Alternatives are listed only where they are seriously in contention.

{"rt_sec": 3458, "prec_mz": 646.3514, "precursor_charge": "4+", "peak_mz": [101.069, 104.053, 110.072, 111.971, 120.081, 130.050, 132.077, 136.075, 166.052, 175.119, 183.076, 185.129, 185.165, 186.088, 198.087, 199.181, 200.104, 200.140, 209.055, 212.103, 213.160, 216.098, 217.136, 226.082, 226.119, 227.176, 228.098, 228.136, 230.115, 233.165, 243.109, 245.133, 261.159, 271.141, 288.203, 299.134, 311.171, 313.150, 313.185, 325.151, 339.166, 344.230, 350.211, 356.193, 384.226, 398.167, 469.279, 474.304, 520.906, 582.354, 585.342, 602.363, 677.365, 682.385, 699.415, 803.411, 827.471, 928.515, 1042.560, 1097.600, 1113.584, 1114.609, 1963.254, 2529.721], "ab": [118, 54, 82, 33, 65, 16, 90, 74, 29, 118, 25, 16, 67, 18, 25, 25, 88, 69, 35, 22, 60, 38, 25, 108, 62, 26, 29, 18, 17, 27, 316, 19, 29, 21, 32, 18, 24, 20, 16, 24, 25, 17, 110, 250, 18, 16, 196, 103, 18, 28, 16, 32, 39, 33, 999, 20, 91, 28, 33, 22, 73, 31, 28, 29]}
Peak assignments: 699.415 [y6]; 243.109 [b2]; 356.193 [b3]; 469.279 [b4]; 175.119 [y1]; 350.211 [y6++]; 226.082 [b2-NH3]; 474.304 [y4]; 827.471 [y7]; 200.104 [int(AQ)]; 185.165 [int(VI-CO)]; 226.119 [int(QP)]; 213.160 [int(VI)]; 104.053 [imm. M]; 216.098 [int(QS)]; 682.385 [y6-NH3]; 1042.560 [y9]; 602.363 [y5]; 288.203 [y2]; 928.515 [y8]; 227.176 [int(IL)]; 198.087 [int(QS-H2O)]; 339.166 [b3-NH3]; 199.181 [int(IL-CO)]; 217.136 [int(ML-CO)]; 212.103 [int(TQ-H2O)]; 271.141 [int(AQA)]; 313.150 [int(PQS)]; 245.133 [int(ML)]; 384.226 [int(LAQA)]; 186.088 [int(AN)]; 230.115 [int(TQ)]; 585.342 [y5-NH3]; 185.129 [int(LA)]; 313.185 [int(LAQ)]
Matches:
- NQILIQSGTAMLAQANTQPQSVIR (99%)
PTMs: none | Formula: C109H188N34O36S | Error: +4.6 ppm | Matched intensity: 74% | Cleavages seen: 11 of 23 | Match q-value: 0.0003 | Protein: Flagellin (TPE_2206, S5ZWC7) | Residues: 253-276

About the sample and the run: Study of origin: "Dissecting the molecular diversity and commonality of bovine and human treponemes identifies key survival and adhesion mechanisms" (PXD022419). Recorded for this sample: organism: Treponema pedis; material: cell pellet. Enzyme used for proteolysis: trypsin. These spectra were measured on Q Exactive.